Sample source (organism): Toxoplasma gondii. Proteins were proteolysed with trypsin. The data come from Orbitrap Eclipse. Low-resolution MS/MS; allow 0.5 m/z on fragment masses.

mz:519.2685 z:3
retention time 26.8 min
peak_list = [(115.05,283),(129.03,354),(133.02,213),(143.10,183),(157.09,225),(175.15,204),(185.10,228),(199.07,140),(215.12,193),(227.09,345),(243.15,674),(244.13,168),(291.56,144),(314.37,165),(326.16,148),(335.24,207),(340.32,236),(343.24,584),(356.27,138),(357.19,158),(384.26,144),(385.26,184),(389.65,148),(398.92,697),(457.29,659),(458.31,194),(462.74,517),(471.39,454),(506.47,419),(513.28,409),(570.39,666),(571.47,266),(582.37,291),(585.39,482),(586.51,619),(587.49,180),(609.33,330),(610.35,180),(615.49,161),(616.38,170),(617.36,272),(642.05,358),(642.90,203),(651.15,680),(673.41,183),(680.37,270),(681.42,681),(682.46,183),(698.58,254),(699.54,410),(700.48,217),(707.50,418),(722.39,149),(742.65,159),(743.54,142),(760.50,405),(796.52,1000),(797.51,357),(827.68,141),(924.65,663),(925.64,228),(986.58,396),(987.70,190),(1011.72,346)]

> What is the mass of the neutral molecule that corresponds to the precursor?
Using (m/z − 1.00728) × 3, the mass is 1554.784 Da.

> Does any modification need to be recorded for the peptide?
Yep: carbamidomethylation on C5.

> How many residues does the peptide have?
Its length is 14 residues.

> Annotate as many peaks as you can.
y4 471.39, y5 +N 585.39, y6 +I 698.58, y7 +E 827.68, y8 +P 924.65, y8++ 462.74, y9 +S 1011.72, y9++ 506.47, y10++ +C[Carbamidomethyl] 586.51, y11++ +E 651.15, y12++ +L 707.50, b2 +AA 143.10, b4 +LE 385.26, a2 115.05, y3-H2O or b7-H2O++ 356.27, y8 isotope 925.64

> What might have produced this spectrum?
AALEC[Carbamidomethyl]SPEINPARK (near certain)

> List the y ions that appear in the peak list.
y4, y5, y6, y7, y8, y9, y10, y11 and y12.

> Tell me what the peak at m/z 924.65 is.
The m/z 924.65 peak is y8, meaning the last 8 residues (PEINPARK), charge 1+.

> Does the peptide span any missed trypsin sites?
1, located after R13.